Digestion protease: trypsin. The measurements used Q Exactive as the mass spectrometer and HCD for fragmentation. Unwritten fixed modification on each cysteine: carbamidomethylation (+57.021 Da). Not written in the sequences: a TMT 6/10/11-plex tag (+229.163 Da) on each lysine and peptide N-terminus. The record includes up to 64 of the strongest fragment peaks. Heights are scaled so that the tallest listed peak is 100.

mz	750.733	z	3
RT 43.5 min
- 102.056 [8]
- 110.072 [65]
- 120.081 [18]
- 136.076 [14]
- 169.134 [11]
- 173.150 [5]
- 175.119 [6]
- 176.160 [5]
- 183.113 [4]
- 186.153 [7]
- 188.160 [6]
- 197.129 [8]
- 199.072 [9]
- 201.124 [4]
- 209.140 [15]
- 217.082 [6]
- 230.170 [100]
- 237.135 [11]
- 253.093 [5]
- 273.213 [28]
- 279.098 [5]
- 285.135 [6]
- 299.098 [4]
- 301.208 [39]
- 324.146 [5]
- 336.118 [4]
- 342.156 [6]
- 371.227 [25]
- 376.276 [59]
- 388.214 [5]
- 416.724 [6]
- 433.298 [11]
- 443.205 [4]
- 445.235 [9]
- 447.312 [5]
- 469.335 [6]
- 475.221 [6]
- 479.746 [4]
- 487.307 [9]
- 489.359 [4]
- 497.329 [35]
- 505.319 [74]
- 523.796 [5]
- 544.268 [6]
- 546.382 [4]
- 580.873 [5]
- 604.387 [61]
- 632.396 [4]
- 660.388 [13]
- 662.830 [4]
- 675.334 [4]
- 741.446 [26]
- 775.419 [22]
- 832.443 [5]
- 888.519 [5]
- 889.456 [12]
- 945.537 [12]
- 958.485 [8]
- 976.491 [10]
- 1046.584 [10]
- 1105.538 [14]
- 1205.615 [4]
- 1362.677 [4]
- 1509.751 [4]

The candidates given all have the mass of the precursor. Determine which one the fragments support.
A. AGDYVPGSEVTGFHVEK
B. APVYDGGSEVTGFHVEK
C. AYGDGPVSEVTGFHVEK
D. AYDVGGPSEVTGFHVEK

Final answer: B, APVYDGGSEVTGFHVEK.

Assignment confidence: secure
Ion assignments:
ion	m/z
Imm-E	102.056
Imm-H	110.072
Imm-F	120.081
Imm-Y	136.076
internal PV-CO	169.134
internal VT-H2O	183.113
internal PV	197.129
internal SE-H2O	199.072
internal VT	201.124
internal HV-CO	209.140
internal SE	217.082
intact tag	230.170
internal HV	237.135
a1	273.213
internal YD	279.098
internal FH	285.135
b1	301.208
internal YDG	336.118
internal GFH	342.156
y4++	371.227
y1	376.276
internal TGFH	443.205
a3	469.335
internal PVYD	475.221
y2-H2O	487.307
b3	497.329
y2	505.319
y7++	523.796
y3	604.387
a4	632.396
b4	660.388
y4	741.446
b5	775.419
b6	832.443
y5	888.519
b7	889.456
y6	945.537
b8-H2O	958.485
b8	976.491
y7	1046.584
b9	1105.538
b12	1362.677
b13	1509.751